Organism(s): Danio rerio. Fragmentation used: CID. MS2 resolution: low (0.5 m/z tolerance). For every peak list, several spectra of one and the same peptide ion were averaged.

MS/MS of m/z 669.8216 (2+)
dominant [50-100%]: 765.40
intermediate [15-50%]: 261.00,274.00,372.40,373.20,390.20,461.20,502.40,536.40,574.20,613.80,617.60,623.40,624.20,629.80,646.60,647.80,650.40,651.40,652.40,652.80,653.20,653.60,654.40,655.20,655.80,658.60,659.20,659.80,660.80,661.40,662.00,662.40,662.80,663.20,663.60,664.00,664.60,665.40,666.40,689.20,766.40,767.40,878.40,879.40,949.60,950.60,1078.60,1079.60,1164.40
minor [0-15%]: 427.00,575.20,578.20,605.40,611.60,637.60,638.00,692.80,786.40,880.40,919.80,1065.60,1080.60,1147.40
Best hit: MEEALDNYVVR (confidence 99%)
Bond coverage: 9 of 10
Labelled peaks: {"y2": 274.00, "y3": 373.20, "y4": 536.40, "y5": 650.40, "y6": 765.40, "y7": 878.40, "y8": 949.60, "y9": 1078.60, "b2": 261.00, "b3": 390.20, "b4": 461.20, "b5": 574.20, "b6": 689.20, "b9": 1065.60, "b10": 1164.40, "b7-17": 786.40, "prec-18^2": 660.80, "y6 isotope": 766.40, "y7 isotope": 879.40, "y8 isotope": 950.60, "y9 isotope": 1079.60}